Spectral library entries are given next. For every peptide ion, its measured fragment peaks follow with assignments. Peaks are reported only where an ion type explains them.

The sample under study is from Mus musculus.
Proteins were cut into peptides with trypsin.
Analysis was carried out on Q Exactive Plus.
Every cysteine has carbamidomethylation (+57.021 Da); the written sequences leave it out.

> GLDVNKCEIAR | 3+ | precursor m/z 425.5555
88.040  2 = D immonium
102.055  10 = E immonium
143.118  100 = a2
158.092  2 = y1-NH3
171.113  18 = b2
175.119  18 = y1
187.108  36 = int(DV-CO)
215.102  8 = int(DV)
243.145  7 = int(NK)
246.155  7 = y2
286.139  6 = b3
388.709  4 = y6 2+
445.729  7 = y7 2+
488.282  14 = y4
495.263  3 = y8 2+
544.263  3 = y9-NH3 2+
552.776  5 = y9 2+
631.290  2 = y5-NH3
648.311  42 = y5
776.407  13 = y6
873.424  3 = y7-NH3
890.450  16 = y7
Confidence in the match: 99%

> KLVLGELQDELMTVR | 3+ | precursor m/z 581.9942
143.119  5 = int(LG-CO)
159.076  4 = int(GE-CO)
171.113  7 = int(LG)
173.128  6 = int(TV-CO)
175.119  35 = y1
185.164  7 = int(LV-CO)
187.071  17 = int(GE)
201.122  9 = int(TV)
213.159  8 = int(LV)
217.082  5 = int(DE-CO)
242.149  17 = int(LQ)
244.092  6 = int(QD)
245.075  7 = int(DE)
274.188  6 = y2
300.155  16 = int(LGE)
341.256  17 = b3
375.234  49 = y3
399.222  6 = int(VLGE)
454.338  24 = b4
506.274  100 = y4
511.363  6 = b5
619.359  79 = y5
640.400  55 = b6
730.391  6 = y6-H2O
748.407  38 = y6
753.484  28 = b7
863.427  74 = y7
881.537  5 = b8
974.455  8 = y8-NH3
991.487  7 = y8
996.576  19 = b9
1125.613  19 = b10
Confidence in the match: 99%

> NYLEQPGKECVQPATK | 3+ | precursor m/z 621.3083
129.102  17 = y1-H2O
130.086  5 = y1-NH3
136.076  51 = Y immonium
147.113  8 = y1
169.097  4 = int(PA)
186.123  7 = int(GK)
215.138  7 = int(LE-CO)
226.119  8 = int(QP)
230.150  4 = y2-H2O
240.098  8 = int(EQ-H2O)
243.134  11 = int(LE)
248.160  17 = y2
249.160  8 = int(YL-CO)
250.118  100 = a2
258.108  8 = int(EQ)
261.087  5 = b2-NH3
270.145  6 = int(PAT)
277.154  4 = int(YL)
278.113  25 = b2
283.176  12 = int(PGK)
319.197  4 = y3
371.192  7 = int(LEQ)
373.187  4 = b3-H2O
374.169  5 = b3-NH3
391.197  21 = b3
398.241  5 = y4-H2O
412.219  4 = int(PGKE)
416.250  58 = y4
526.297  6 = y5-H2O
527.284  7 = y5-NH3
544.309  6 = y5
559.286  3 = y10 2+
607.813  43 = y11 2+
662.838  10 = y12-H2O 2+
663.332  17 = y12-NH3 2+
671.315  7 = int(PGKECV)
727.361  6 = y13-H2O 2+
736.362  5 = y13 2+
792.905  13 = y14 2+
799.375  22 = b14-NH3 2+
803.407  11 = y7
932.449  15 = y8
1060.539  3 = y9
1117.570  5 = y10
1214.618  37 = y11
Confidence in the match: 99%

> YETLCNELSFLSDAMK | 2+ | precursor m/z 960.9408
133.043  11 = C(cam) immonium
136.076  100 = Y immonium
147.113  12 = y1
187.144  25 = int(TL-CO)
215.138  13 = int(TL)
265.117  67 = a2
293.112  96 = b2
376.149  64 = b3-H2O
394.161  85 = b3
404.122  16 = int(CNE)
464.220  12 = y4
489.231  16 = b4-H2O
551.249  62 = y5
664.328  37 = y6
898.435  82 = y8
1011.514  24 = y9
1140.557  18 = y10
1254.605  63 = y11
1414.633  59 = y12
Confidence in the match: 99%

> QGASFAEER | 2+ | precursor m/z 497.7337
84.045  73 = E-H2O immonium
101.071  44 = a1
102.055  55 = E immonium
112.087  18 = R-NH3 immonium
120.081  65 = F immonium
168.077  18 = b2-H2O
175.119  100 = y1
240.097  21 = b3-NH3
304.160  49 = y2
327.128  20 = b4-NH3
433.205  20 = y3
488.730  80 = parent-H2O 2+
504.240  94 = y4
651.304  42 = y5
738.344  46 = y6
809.376  33 = y7
866.405  20 = y8
Confidence in the match: 99%